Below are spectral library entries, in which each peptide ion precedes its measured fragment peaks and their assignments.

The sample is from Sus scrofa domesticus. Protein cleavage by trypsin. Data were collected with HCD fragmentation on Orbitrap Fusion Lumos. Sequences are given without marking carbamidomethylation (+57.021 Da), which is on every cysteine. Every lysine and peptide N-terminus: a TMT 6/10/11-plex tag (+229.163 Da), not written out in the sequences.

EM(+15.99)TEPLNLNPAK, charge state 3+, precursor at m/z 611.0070
```text
110.071 (I=7)
136.076 (I=4)
175.119 (I=8)
181.590 (I=5)
183.113 (I=5)
183.149 (I=18) internal-PL-CO
188.159 (I=4)
200.139 (I=8) internal-LN-CO
211.144 (I=9) internal-PL
227.102 (I=5) internal-EP
228.134 (I=9) internal-LN
230.170 (I=51) cleaved tag
248.180 (I=13)
272.686 (I=16) y3++
295.146 (I=5)
312.681 (I=19)
313.243 (I=4)
325.187 (I=24) internal-PLN
331.218 (I=7) a1+
345.197 (I=9)
359.213 (I=13) b1+
359.668 (I=13)
376.276 (I=50) y1+
385.191 (I=6)
408.194 (I=5)
438.906 (I=4)
442.250 (I=5) b2-CH4SO+
447.313 (I=40) y2+
457.298 (I=4)
486.580 (I=5)
506.249 (I=13) b2+
515.303 (I=5)
526.356 (I=4) y3-H2O+
543.297 (I=12) b3-CH4SO+
544.366 (I=100) y3+
560.314 (I=5)
563.271 (I=4)
579.301 (I=4) a3+
589.285 (I=7) b3-H2O+
589.326 (I=4)
602.335 (I=4)
603.324 (I=4)
607.296 (I=18) b3+
628.313 (I=4)
641.383 (I=4) y4-NH3+
644.345 (I=20)
654.329 (I=5)
658.409 (I=18) y4+
669.377 (I=9)
672.340 (I=47) b4-CH4SO+
708.344 (I=13) a4+
718.328 (I=4) b4-H2O+
729.367 (I=5)
735.335 (I=4)
736.338 (I=70) b4+
769.392 (I=7) b5-CH4SO+
833.391 (I=5) b5+
854.481 (I=8)
882.477 (I=11) b6-CH4SO+
918.479 (I=6) a6+
946.474 (I=14) b6+
968.524 (I=4)
996.519 (I=20) b7-CH4SO+
1060.517 (I=16) b7+
```
Confidence in the match: very high, 99%

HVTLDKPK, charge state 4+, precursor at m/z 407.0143
```text
110.071 (I=17) immonium H
120.081 (I=3)
136.076 (I=4)
143.081 (I=5)
155.081 (I=2)
156.102 (I=3)
170.121 (I=16)
171.076 (I=10)
173.149 (I=4)
175.119 (I=5)
175.156 (I=4)
176.159 (I=7)
184.118 (I=6) b1++
186.153 (I=3)
187.144 (I=3)
188.159 (I=7)
195.112 (I=2)
201.123 (I=5)
209.139 (I=3)
229.167 (I=3)
230.170 (I=100) cleaved tag
230.176 (I=6)
237.134 (I=2)
247.196 (I=2)
248.180 (I=9)
273.212 (I=2)
273.676 (I=21)
275.171 (I=3) b3-H2O++
284.176 (I=4) b3++
298.174 (I=3)
301.207 (I=3)
317.202 (I=2)
322.202 (I=11)
330.270 (I=2)
339.234 (I=14) a1+
343.254 (I=2)
363.211 (I=4)
365.239 (I=3)
367.229 (I=46) b1+
376.224 (I=3)
376.276 (I=37) y1+
386.260 (I=5)
393.234 (I=6)
402.789 (I=4)
415.797 (I=5) y3++
433.297 (I=13)
447.313 (I=8)
455.318 (I=3) y2-H2O+
466.297 (I=5) b2+
473.291 (I=2)
473.328 (I=15) y2+
489.360 (I=5)
502.297 (I=2)
529.853 (I=2) y5++
530.293 (I=6)
545.313 (I=2)
546.345 (I=68)
549.335 (I=2) b3-H2O+
567.344 (I=3) b3+
595.340 (I=2)
602.444 (I=2)
643.398 (I=4)
673.461 (I=3)
700.418 (I=5)
```
Confidence in the match: very high, 99%